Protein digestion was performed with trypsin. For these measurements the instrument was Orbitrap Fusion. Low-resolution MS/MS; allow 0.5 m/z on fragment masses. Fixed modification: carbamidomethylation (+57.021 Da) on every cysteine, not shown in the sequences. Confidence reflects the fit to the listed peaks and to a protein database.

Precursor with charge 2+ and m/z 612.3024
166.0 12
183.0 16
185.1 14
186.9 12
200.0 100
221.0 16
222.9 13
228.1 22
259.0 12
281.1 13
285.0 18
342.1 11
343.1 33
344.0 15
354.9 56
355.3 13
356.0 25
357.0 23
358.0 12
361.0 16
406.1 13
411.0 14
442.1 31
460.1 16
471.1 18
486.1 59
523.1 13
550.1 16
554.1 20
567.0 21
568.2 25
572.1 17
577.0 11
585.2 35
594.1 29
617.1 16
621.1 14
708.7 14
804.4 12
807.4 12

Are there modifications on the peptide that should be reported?
None to report.

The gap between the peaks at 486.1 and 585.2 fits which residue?
Gap: 99.1 | Match: valine (V) | Residue mass: 99.1

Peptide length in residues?
The peptide has 10 residues.

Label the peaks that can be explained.
166.0 -> y1+ +F, 228.1 -> b2+ +NI, 486.1 -> b4+ +EE, 585.2 -> b5+ +V, 568.2 -> b5-NH3+, 200.0 -> a2+

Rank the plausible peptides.
* NIEEVMQTLF (confidence 95%)